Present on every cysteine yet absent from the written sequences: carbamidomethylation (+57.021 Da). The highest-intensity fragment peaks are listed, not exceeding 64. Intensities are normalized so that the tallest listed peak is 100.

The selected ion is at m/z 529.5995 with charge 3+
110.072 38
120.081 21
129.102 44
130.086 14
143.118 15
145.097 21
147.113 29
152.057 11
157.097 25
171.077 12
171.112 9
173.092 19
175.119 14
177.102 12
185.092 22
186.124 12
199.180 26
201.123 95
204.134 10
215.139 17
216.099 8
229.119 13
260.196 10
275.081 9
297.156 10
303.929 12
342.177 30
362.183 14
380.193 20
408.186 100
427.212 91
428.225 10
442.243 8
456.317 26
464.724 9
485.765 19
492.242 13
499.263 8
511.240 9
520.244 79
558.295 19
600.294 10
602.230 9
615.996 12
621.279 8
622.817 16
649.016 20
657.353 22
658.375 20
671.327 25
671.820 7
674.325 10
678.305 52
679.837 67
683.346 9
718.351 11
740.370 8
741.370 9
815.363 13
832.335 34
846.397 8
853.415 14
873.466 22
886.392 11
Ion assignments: 147.113 [y1+ +K] | 657.353 [y5+] | 558.295 [y9++] | 622.817 [y10++ +E] | 679.837 [y11++ +N] | 229.119 [b2+ +DL] | 129.102 [y1-H2O+] | 130.086 [y1-NH3+] | 671.327 [y11-NH3++] | 201.123 [a2+]
Putative peptide: DLNECGLKPRPCK (0.90)
Mods: only the fixed ones | Formula: C65H111N21O21S2 | Calculated mass: 1585.7705 Da | Precursor mass error: +3.9 ppm | Cleavages seen: 5 of 12 | From protein: Nephronectin (Npnt, Q91V88) | Order taken from the database: D1-L2, C5-K8, P9-C12

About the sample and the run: The sample under study is from Mus musculus. Sample details: genotype: wild type; health: healthy. Proteolytic enzyme: trypsin. How were the spectra acquired? On Q Exactive HF-X, using HCD.